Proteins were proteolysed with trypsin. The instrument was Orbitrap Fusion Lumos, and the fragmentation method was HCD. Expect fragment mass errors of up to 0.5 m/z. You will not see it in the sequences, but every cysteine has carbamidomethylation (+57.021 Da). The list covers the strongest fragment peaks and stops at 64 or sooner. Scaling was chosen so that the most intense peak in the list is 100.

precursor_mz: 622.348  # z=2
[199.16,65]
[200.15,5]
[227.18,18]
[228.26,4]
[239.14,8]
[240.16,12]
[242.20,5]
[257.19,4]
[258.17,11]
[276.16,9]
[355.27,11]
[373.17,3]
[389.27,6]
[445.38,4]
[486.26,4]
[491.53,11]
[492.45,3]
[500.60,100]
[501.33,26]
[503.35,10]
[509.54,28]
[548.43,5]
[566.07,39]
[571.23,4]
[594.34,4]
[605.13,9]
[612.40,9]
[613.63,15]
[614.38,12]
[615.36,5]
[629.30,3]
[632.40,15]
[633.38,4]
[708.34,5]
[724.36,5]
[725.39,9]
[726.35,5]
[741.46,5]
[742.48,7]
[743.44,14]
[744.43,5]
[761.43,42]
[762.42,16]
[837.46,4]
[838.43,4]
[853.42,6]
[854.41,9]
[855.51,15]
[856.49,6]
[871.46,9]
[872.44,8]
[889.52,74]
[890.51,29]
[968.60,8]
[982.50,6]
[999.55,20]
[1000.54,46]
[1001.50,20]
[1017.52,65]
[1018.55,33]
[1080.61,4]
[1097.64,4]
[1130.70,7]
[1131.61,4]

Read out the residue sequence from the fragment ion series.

The precursor's neutral mass is 1242.681 Da, given m/z 622.348 and charge 2+.

In the y series, reading runs from the C-terminus and begins at water plus a proton (19.018):
y2 276.16: +257.14 = possibly A + W, or C(+57.02) + P, or E + K/Q, or R + T
y3 389.27: +113.11 = L/I
y4 503.35: +114.08 = N
y5 632.40: +129.05 = E
y6 761.43: +129.03 = E
y7 889.52: +128.09 = K/Q
y8 1017.52: +128.00 = K/Q
y9 1130.70: +113.18 = L/I
Gap from the last y ion to MH+: 112.99 = L/I

b ladder, starting at 1.007 for a proton, read from the N-terminus:
b2 227.18: +226.17 = possibly E + P, or L/I + L/I
b3 355.27: +128.09 = K/Q
b5 612.40: +257.13 = possibly A + W, or C(+57.02) + P, or E + K/Q, or R + T
b6 741.46: +129.06 = E
b7 855.51: +114.05 = N
b8 968.60: +113.09 = L/I
b9 1097.64: +129.04 = E
Difference between MH+ less water and the last b ion: 128.04 = K/Q

Peptide: LIQKEENLEK | calculated mass: 1242.682 Da. The masses do not tell L from I or K from Q, so that choice is not read from the ladders.

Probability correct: 0.99
Annotation:
- a(2), 199.16
- b(2), 227.18
- y(2)-H2O, 258.17
- y(2), 276.16
- b(3), 355.27
- y(3), 389.27
- y(7)(2+), 445.38
- y(4)-NH3, 486.26
- y(4), 503.35
- y(8)(2+), 509.54
- y(9)(2+), 566.07
- b(5)-H2O, 594.34
- b(5), 612.40
- p-H2O(2+), 613.63
- y(5), 632.40
- y(5) M+1, 633.38
- b(6)-NH3, 724.36
- b(6), 741.46
- y(6)-H2O, 743.44
- y(6), 761.43
- y(6) M+1, 762.42
- b(7)-H2O, 837.46
- b(7)-NH3, 838.43
- b(7), 855.51
- b(7) M+1, 856.49
- y(7)-H2O, 871.46
- y(7), 889.52
- y(7) M+1, 890.51
- b(8), 968.60
- y(8)-H2O, 999.55
- y(8)-NH3, 1000.54
- y(8)-NH3 M+1, 1001.50
- y(8), 1017.52
- y(8) M+1, 1018.55
- b(9)-NH3, 1080.61
- b(9), 1097.64
- y(9), 1130.70
- y(9) M+1, 1131.61